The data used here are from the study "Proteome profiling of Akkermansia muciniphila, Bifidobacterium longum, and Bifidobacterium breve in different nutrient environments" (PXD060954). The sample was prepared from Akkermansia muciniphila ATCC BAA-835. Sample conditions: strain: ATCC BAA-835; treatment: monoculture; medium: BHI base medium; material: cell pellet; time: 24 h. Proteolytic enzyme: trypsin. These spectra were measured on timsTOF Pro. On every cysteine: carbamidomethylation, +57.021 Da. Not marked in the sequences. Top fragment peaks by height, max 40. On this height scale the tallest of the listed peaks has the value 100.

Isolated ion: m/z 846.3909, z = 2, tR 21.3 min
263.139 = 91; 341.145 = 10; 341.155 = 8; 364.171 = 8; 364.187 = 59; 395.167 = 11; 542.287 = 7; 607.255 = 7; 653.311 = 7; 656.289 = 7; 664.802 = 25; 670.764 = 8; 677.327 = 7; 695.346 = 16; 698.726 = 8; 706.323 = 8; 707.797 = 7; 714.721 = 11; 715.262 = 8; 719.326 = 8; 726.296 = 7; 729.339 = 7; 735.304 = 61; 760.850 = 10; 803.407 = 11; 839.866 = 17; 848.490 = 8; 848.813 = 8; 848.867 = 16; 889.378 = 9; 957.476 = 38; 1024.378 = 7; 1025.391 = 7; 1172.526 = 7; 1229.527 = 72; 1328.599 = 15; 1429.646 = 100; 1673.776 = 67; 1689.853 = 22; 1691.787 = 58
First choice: HGAEPDQPGPWGVTPF
Conf.: 0.99
Mods: none
Chemical formula: C78H106N20O23
Calculated mass: 1690.7740 Da
Explained intensity: 66%
Cleavages seen: 6 of 15
Source protein: Ankyrin (Amuc_0418, B2UNE4)
Protein positions: 170-185
Species: Akkermansia muciniphila
Peptide ends: one end was not made by the enzyme
Order not shown by the fragments: H1-E4, P5-Q7, P8-G9, P10-G12, P15-F16
Fragment assignments:
y2	263.139
int PDQ	341.145
y3	364.187
b4	395.167
b13-NH3 2+	656.289
b13 2+	664.802
b14-H2O 2+	706.323
b7	735.304
y7	803.407
b9	889.378
y9	957.476
b12	1229.527
b13	1328.599
b14	1429.646
parent	1691.787